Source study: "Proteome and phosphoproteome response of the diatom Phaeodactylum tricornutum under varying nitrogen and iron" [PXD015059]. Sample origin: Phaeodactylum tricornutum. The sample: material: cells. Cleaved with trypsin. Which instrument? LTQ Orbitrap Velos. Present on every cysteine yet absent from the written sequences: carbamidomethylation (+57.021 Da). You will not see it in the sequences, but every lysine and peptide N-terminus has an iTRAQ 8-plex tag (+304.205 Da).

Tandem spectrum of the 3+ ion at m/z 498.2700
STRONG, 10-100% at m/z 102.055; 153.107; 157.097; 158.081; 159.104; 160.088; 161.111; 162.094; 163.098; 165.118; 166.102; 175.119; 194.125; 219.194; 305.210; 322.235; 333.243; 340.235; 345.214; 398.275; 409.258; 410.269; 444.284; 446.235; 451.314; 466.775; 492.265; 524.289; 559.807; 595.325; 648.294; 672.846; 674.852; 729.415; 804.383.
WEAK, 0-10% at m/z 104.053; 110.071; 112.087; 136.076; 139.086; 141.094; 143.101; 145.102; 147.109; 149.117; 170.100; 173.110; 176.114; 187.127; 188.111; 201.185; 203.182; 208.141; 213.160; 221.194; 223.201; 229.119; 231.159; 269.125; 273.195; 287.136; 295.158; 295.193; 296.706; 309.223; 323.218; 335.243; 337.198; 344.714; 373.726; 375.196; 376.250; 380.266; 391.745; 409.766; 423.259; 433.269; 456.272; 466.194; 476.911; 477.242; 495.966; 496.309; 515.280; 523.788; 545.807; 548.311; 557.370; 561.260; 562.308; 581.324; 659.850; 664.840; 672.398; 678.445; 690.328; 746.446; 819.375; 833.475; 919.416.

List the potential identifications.
#1 RLDGVSDAAQ[Deamidated]R: 0.99

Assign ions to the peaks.
y1 +R	175.119
y3 +AQ[Deamidated]	375.196
y4 +A	446.235
y5 +D	561.260
y6 +S	648.294
y8 +GV	804.383
y9 +D	919.416
b1^2 +R	231.159
b3^2 +LD	345.214
b4 +G	746.446
b4^2	373.726
b5^2 +V	423.259
b6^2 +S	466.775
b7^2 +D	524.289
b8^2 +A	559.807
b9^2 +A	595.325
b10^2 +Q[Deamidated]	659.850
y2-NH3	287.136
b2-NH3	557.370
b3-NH3	672.398
b4-NH3	729.415
b7-H2O^2	515.280
p-H2O^3	492.265
immonium R-NH3	112.087
whole tag	305.210